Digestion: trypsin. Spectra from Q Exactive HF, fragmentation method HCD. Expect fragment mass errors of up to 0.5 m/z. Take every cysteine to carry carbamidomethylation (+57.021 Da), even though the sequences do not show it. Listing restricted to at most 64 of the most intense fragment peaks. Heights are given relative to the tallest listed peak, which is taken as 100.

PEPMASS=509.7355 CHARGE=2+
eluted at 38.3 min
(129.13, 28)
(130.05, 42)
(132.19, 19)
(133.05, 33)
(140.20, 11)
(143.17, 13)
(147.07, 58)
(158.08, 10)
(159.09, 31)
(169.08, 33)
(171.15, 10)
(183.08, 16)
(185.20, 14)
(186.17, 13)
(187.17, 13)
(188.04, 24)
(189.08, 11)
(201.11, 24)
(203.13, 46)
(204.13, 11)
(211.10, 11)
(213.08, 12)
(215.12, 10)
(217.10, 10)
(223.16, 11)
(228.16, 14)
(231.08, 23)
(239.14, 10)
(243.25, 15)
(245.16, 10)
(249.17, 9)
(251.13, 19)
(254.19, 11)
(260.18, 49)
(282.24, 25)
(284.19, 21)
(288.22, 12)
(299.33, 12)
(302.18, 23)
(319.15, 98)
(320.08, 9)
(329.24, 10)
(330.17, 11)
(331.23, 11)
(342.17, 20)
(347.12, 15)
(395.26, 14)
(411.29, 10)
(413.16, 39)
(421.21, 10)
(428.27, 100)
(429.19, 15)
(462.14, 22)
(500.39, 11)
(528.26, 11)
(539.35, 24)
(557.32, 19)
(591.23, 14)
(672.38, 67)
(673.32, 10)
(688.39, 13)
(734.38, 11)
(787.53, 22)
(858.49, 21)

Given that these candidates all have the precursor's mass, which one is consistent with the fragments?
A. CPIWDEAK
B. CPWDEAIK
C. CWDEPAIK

Answer: C
Totals of matched b and y ions: 6 for A, 7 for B and 12 for C.

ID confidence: secure, 99%
Annotation:
y1-H2O	129.13
y1-NH3	130.05
a1	133.05
y1	147.07
immonium W	159.09
y2	260.18
a2	319.15
y3	331.23
b2	347.12
y4-NH3	411.29
y4	428.27
y4 13C	429.19
b3	462.14
y5-H2O	539.35
y5	557.32
b4	591.23
y6	672.38
y6 13C	673.32
y7	858.49